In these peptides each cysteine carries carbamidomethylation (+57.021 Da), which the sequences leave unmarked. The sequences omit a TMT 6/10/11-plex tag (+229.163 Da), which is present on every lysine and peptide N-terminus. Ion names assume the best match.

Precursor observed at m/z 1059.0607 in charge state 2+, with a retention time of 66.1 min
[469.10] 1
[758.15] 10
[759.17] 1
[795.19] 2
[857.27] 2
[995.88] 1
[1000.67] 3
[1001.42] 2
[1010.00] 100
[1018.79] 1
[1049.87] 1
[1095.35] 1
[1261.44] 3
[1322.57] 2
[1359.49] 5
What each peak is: 758.15 (y6) | 857.27 (y7 +V) | 1322.57 (y11) | 795.19 (b5) | 1359.49 (b10) | 469.10 (b3-H3PO4) | 1261.44 (b10-H3PO4) | 1010.00 (p-H3PO4 2+) | 759.17 (y6 M+1)
Possible peptides: {"IGS(+79.97)LDNITHVPGGGNK": 0.90}
Modified residues: phosphorylation on S3; Molecular formula: C83[13C]8H152N23[15N]2O30P; Theoretical neutral mass: 2116.1084 Da; Error: -0.7 ppm; Share of listed intensity explained: 92%; Backbone bonds with an ion: 3 of 15; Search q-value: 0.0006; From protein: Microtubule-associated protein tau (Mapt, P10637); Position in protein: 646-661; Species: Mus musculus; Order not shown by the fragments: I1-D5, N6-H9, P11-K16

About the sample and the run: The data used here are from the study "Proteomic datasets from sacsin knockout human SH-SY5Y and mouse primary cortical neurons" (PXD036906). The sample is from Mus musculus. Proteolysis was carried out with trypsin. Ion dissociation was performed by CID. MS2 resolution: low (0.5 m/z tolerance).